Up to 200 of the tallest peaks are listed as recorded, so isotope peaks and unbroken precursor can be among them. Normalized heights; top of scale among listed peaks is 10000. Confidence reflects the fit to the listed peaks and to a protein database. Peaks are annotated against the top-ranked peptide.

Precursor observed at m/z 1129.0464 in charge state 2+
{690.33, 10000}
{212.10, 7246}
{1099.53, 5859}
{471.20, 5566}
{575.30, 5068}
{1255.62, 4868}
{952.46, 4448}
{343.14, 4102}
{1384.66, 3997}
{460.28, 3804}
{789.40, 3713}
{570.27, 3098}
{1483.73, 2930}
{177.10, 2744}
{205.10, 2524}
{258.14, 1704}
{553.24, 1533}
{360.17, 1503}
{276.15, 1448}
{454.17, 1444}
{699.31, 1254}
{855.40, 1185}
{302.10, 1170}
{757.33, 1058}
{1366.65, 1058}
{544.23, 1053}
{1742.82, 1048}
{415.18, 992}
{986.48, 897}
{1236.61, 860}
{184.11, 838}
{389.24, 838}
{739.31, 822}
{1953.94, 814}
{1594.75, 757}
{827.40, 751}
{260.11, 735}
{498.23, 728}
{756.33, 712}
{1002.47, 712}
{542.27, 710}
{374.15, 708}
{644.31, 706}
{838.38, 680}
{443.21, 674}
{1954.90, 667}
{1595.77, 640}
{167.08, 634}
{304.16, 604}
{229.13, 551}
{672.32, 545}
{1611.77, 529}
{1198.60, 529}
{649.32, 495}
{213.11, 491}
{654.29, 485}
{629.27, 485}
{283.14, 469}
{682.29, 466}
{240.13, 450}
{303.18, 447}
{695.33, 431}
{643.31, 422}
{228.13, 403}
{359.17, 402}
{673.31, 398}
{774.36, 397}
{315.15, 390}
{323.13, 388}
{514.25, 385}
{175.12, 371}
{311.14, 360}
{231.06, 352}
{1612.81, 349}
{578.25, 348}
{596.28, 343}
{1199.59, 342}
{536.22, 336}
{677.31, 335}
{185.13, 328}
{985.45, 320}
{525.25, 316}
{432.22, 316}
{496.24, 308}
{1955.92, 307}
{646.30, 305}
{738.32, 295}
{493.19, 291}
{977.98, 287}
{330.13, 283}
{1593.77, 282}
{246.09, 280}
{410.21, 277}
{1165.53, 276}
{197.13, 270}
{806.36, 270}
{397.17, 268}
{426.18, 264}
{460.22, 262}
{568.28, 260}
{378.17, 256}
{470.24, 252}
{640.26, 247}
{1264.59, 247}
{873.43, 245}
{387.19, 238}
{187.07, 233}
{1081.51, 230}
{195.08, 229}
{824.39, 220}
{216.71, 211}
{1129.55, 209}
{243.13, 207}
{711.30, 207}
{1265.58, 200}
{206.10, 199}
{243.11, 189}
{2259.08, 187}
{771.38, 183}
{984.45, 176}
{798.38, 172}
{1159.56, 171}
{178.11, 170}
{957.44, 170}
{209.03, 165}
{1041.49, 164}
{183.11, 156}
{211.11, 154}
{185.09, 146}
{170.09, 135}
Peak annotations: 276.15 [y2 +EK], 389.24 [y3 +L], 460.28 [y4 +A], 575.30 [y5 +D], 690.33 [y6 +N(+0.98)], 789.40 [y7 +V], 952.46 [y8 +Y], 1099.53 [y9 +F], 1198.60 [y10 +V], 1255.62 [y11 +G], 1384.66 [y12 +E], 1483.73 [y13 +V], 1742.82 [y15 +MQ], 1953.94 [y17 +PN], 205.10 [b2 +GF], 304.16 [b3 +V], 646.30 [b6 +PNM], 774.36 [b7 +Q], 873.43 [b8 +V], 1002.47 [b9 +E], 258.14 [y2-H2O], 672.32 [y6-H2O], 673.31 [y6-NH3], 771.38 [y7-H2O], 1081.51 [y9-H2O], 1366.65 [y12-H2O], 1593.77 [y14-H2O], 1594.75 [y14-NH3], 498.23 [b5-NH3], 629.27 [b6-NH3], 757.33 [b7-NH3], 984.45 [b9-H2O], 985.45 [b9-NH3], 177.10 [a2], 184.11 [internal PN-CO], 185.13 [internal AL], 187.07 [internal EG], 197.13 [internal VP], 212.10 [internal PN], 228.13 [internal QV], 231.06 [internal N(+0.98)D], 243.13 [internal LE], 246.09 [internal NM], 260.11 [internal MQ], 283.14 [internal FY-CO], 302.10 [internal N(+0.98)DA], 311.14 [internal FY], 330.13 [internal VN(+0.98)D], 343.14 [internal PNM], 359.17 [internal MQV], 374.15 [internal NMQ], 410.21 [internal VFY], 415.18 [internal N(+0.98)DAL], 471.20 [internal PNMQ], 493.19 [internal YVN(+0.98)D], 570.27 [internal PNMQV], 699.31 [internal PNMQVE], 178.11 [a2 iso1], 206.10 [b2 iso1], 213.11 [internal PN iso1]
Peptide: GFVPNMQVEGVFYVN(+0.98)DALEK
Match confidence: 0.99
Mods: deamidation on N15 | Monoisotopic mass: 2256.0773 Da | Error: +0.4 ppm | Share of listed intensity explained: 75% | Bond coverage: 16 of 19 | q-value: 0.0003 | Protein match: RNA-splicing ligase RtcB homolog (Rtcb, Q6AYT3) | Position in protein: 25-44 | Protein's organism: Rattus norvegicus

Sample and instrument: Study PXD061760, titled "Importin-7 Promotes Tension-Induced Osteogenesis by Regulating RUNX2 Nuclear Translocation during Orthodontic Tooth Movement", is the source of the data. The analysed material came from Rattus norvegicus. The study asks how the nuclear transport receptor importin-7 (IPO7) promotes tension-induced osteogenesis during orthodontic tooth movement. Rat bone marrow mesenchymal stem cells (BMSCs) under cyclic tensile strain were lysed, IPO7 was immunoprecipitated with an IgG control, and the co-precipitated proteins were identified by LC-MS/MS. Experimental condition: material: bone marrow mesenchymal stem cells (lysate); pull-down: anti-IPO7 antibody; extract: immunoprecipitate. Proteolytic enzyme: trypsin. Instrument used: Q Exactive. These are deconvoluted peaks, so an ion of higher charge, the precursor included, can appear at its 1+ m/z.